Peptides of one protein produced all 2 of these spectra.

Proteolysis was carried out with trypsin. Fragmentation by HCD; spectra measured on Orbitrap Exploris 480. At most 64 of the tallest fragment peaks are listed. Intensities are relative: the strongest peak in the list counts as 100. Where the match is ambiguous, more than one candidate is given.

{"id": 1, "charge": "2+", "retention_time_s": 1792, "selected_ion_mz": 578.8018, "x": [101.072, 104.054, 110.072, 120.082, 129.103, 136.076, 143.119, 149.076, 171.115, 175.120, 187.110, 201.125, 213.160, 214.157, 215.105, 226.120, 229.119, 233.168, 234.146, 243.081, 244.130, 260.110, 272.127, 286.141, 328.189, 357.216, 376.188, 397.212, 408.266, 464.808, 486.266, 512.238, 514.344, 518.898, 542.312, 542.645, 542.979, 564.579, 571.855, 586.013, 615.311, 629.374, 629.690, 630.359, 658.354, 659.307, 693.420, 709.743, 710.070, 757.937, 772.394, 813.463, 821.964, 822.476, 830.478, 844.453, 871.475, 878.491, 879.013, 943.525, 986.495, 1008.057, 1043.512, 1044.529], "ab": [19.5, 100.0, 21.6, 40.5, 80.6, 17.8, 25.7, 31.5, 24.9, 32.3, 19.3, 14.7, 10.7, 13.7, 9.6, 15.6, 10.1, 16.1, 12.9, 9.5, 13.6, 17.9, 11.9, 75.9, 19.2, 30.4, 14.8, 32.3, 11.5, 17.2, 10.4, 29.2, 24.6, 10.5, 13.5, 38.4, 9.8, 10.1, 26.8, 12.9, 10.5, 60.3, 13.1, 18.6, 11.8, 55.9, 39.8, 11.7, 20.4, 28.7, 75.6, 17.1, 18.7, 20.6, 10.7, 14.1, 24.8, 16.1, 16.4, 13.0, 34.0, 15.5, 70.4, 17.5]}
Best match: LGDVLFDYSK (confidence 99%)
Peak labels:
129.103 → y1-H2O
286.141 → b3
772.394 → y6
1043.512 → y9
659.307 → y5
120.082 → imm F
986.495 → y8
397.212 → y3
512.238 → y4
143.119 → a2
171.115 → b2
328.189 → int DVL
136.076 → imm Y
376.188 → int LFD
234.146 → y2
272.127 → int GDV

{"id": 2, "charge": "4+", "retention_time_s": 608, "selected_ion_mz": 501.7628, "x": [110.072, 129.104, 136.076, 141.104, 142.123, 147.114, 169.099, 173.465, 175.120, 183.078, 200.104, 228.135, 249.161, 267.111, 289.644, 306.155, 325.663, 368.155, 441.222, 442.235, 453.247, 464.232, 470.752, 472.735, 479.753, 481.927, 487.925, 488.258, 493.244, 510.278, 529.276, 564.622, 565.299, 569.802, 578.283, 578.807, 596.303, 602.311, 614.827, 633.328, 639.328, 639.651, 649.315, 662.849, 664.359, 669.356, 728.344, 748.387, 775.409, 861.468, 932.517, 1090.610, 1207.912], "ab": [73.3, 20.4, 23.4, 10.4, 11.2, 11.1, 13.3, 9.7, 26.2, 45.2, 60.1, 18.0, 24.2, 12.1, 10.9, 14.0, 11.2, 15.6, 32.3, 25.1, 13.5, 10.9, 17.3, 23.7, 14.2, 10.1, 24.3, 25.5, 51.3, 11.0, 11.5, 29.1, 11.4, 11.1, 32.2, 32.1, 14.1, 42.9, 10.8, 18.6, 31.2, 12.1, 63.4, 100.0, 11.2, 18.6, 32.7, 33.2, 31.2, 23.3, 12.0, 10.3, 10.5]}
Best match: AQLTEHPAHSALVAHHER (confidence 99%)
Peak labels:
662.849 → y12^2
110.072 → imm H
649.315 → y5
200.104 → b2
493.244 → b9^2
183.078 → b2-NH3
602.311 → y16^3
748.387 → y6
441.222 → y3
578.283 → y4
578.807 → y10^2
564.622 → y15^3
175.120 → y1
488.258 → y13^3+i
442.235 → y12^3
487.925 → y13^3
861.468 → y7
669.356 → b13-H2O^2
368.155 → int TEH
306.155 → int HPA
169.099 → int PA
267.111 → int EH
932.517 → y8
569.802 → y10-H2O^2
510.278 → y9^2
289.644 → y4^2
141.104 → int PA-CO

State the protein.
Glucose-6-phosphate isomerase (pgi, A0A4P6HNT4, Solidesulfovibrio carbinolicus).

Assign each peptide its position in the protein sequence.
AQLTEHPAHSALVAHHER (2-19), LGDVLFDYSK (43-52).

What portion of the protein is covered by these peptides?
The coverage comes to 28 of 549 residues, or 5%.